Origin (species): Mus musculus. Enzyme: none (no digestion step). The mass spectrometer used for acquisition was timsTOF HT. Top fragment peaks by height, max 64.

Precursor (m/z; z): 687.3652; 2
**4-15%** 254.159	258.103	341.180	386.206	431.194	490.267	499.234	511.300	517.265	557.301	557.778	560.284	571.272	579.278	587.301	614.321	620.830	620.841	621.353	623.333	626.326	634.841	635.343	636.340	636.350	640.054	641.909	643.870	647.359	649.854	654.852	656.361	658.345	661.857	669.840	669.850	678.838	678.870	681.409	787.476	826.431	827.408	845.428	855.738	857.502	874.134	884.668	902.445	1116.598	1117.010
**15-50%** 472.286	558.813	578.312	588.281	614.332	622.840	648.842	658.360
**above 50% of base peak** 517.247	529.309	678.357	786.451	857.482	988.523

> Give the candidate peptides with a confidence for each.
[Acetyl]-SQKMAKEGPRLS
Estimated probability: 99%
Close rivals: none close

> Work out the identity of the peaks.
internal PR (254.159); b2 (258.103); b3 (386.206); y4 (472.286); b4-H2O (499.234); y5-H2O (511.300); b4 (517.247); y5 (529.309); y10^2+ (558.813); a5 (560.284); b5 (588.281); y11-NH3^2+ (614.332); y11^2+ (622.840); b11-NH3^2+ (626.326); b11^2+ (634.841); b11^2+ M+1 (635.343); y6 (658.345); precursor-H2O^2+ (678.357); precursor-NH3^2+ (678.838); y7 (786.451); b7-H2O (827.408); b7 (845.428); y8 (857.482); b8 (902.445); y9 (988.523); y10 (1116.598)

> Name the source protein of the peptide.
Myelin-associated oligodendrocyte basic protein (Mobp, Q9D2P8), residues 2 to 13.

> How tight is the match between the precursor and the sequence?
That is an error of +1.9 ppm, since the calculated m/z is 687.3639.

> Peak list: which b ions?
b2, b3, b4, b5, b7, b8 and b11.

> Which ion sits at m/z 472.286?
Ion y4 is the peak at m/z 472.286: the last 4 residues (PRLS), charge 1+.